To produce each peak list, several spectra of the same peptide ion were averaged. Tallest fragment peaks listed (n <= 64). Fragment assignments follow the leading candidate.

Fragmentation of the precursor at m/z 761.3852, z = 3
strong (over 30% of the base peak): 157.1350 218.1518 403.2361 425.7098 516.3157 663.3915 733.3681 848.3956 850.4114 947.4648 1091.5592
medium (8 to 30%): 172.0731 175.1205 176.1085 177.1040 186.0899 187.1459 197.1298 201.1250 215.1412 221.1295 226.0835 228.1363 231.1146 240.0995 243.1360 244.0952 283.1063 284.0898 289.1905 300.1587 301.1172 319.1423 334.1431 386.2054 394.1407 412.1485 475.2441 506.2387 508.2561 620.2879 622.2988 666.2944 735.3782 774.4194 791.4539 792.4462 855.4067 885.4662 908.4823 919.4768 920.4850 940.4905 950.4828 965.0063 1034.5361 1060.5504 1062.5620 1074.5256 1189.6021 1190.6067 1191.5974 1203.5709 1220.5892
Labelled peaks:
a1	157.14
int(GN)	172.07
int(NA)	186.09
y2-NH3	201.13
int(LE-CO)	215.14
y2	218.15
int(NE-H2O)	226.08
int(NI)	228.14
int(LE)	243.14
int(NE)	244.10
int(EGN-H2O)	283.11
y3	289.19
int(LEG)	300.16
int(EGN)	301.12
y4-NH3	386.21
y4	403.24
b7(2+)	425.71
b8(2+)	475.24
b4	508.26
y5	516.32
b5	622.30
y6	663.39
b6	735.38
y7	791.45
y7 13C	792.45
b7	850.41
y8	920.49
b16(2+)	940.49
y17-H2O(2+)	947.46
y9	1034.54
b9	1062.56
y10-NH3	1074.53
y10	1091.56
b10	1191.60
y11-NH3	1203.57
y11	1220.59
Possible identities:
* [Propionamide]-LGEHNIDVLEGNEQFINAAK | 99%
Modifications: propionamide on the N-terminus
Calculated mass: 2281.1339 Da
Bond coverage: 15 of 19
Order taken from the database: L1-H4, A19-K20

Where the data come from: This sample is of Escherichia coli origin. Fragmented by HCD.